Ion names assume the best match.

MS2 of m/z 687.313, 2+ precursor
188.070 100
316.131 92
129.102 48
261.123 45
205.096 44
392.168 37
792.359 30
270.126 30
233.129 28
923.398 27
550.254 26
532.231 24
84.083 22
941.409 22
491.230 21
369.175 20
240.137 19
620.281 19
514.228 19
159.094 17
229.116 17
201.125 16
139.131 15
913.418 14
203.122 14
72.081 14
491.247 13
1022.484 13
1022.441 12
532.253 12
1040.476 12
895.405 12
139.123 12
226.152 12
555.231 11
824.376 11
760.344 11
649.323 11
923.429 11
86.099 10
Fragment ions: 72.081 is immonium V, 159.094 is immonium W, 205.096 is y(1), 316.131 is y(2)-H2O, 369.175 is b(3)-H2O, 491.230 is int(PYMV), 532.231 is b(4)-H2O, 550.254 is b(4), 555.231 is int(YPYM), 792.359 is b(6)-H2O, 824.376 is y(6), 913.418 is a(7), 923.398 is b(7)-H2O, 941.409 is b(7), 1022.484 is b(8)-H2O, 1040.476 is b(8)
Best match: EEKYPYMVEW (confidence 0.90)
Monoisotopic mass: 1372.6009 Da
Bonds covered: 4 of 9
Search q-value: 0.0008
Protein: Cytosolic 5'-nucleotidase 3A (NT5C3A, Q9H0P0)
Location: 143-152
Measured neutral mass: 1372.611 Da

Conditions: The sample was sourced from Homo sapiens. Conditions of this sample: strain: LCL 721.220; material: B-lymphoblast cell line; genotype: HLA-B*44:02 with tapasin; extract: MHC class I immunoaffinity purified peptides, acid eluted; fraction: 7. No protease step here; the peptides were measured undigested. Measured on TripleTOF 5600.